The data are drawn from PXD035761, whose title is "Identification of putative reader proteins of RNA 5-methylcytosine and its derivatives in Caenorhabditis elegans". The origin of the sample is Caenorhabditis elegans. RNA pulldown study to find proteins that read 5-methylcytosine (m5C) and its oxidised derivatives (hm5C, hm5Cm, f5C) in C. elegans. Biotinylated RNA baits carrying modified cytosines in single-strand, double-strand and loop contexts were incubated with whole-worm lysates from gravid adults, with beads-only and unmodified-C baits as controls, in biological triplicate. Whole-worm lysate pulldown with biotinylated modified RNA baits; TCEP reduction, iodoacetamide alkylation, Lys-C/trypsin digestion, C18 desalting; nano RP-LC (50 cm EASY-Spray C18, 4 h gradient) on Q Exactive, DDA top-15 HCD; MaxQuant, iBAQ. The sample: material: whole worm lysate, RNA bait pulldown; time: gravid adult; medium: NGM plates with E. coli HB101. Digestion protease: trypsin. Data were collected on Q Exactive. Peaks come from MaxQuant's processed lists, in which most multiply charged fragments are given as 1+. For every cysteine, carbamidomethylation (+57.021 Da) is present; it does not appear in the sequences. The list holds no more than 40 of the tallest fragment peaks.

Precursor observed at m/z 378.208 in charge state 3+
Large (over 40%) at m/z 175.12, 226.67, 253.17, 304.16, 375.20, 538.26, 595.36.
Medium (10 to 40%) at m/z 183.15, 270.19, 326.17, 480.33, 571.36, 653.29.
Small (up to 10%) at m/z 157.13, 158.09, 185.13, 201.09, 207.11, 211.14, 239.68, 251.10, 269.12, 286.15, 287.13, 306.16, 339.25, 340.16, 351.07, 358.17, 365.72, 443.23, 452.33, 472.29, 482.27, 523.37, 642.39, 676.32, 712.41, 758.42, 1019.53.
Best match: LRPLDYAER
Match probability: 0.99
Molecular formula: C50H81N15O15; Calculated mass: 1131.6037 Da; Observed mass: 1131.602 Da
Identified fragments: [(158.09, "y1-17"), (175.12, "y1"), (183.15, "internal PL-28"), (201.09, "internal AE"), (211.14, "internal PL"), (253.17, "b2-17"), (270.19, "b2"), (286.15, "y2-18"), (287.13, "y2-17"), (304.16, "y2"), (326.17, "internal PLD"), (339.25, "a3"), (358.17, "y3-17"), (375.20, "y3"), (452.33, "a4"), (480.33, "b4"), (482.27, "internal RPLD"), (538.26, "y4"), (595.36, "b5"), (653.29, "y5"), (758.42, "b6"), (1019.53, "y8")]